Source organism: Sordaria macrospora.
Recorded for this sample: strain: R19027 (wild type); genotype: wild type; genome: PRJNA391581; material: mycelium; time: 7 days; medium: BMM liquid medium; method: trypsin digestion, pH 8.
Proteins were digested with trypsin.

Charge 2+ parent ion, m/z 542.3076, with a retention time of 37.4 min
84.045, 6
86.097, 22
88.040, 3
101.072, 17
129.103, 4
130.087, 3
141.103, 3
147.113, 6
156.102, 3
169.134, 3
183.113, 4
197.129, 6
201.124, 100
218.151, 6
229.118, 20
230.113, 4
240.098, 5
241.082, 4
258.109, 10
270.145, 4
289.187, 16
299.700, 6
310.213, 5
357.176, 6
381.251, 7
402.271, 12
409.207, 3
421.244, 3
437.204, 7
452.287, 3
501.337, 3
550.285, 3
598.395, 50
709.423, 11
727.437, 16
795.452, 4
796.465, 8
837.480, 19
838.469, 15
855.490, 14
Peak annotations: immonium E-H2O (84.045), immonium L/I (86.097), a1+ (88.040), immonium Q (101.072), y1-H2O+ (129.103), y1-NH3+ (130.087), y1+ (147.113), int. PV-CO (169.134), int. PV (197.129), a2+ (201.124), y2+ (218.151), b2+ (229.118), int. QE-CO (230.113), int. QE-H2O (240.098), int. QE (258.109), y3+ (289.187), y6++ (299.700), int. PVI (310.213), b3+ (357.176), int. PVIA (381.251), y4+ (402.271), int. PVIAA (452.287), y5+ (501.337), y6+ (598.395), y7-H2O+ (709.423), y7+ (727.437), y8-H2O+ (837.480), y8-NH3+ (838.469), y8+ (855.490)
First choice: DIQEPVIAAK - 99%
Chemical formula: C48H82N12O16 | Calculated mass: 1082.5972 Da | Share of listed intensity explained: 90% | Bond coverage: 8 of 9 | Source protein: PPM-type phosphatase domain-containing protein (SMACR_12795, A0A8S8ZX56) | Location: 468-477 | Protein's organism: Sordaria macrospora | Neutral mass: 1082.601 Da | Order not shown by the fragments: D1-I2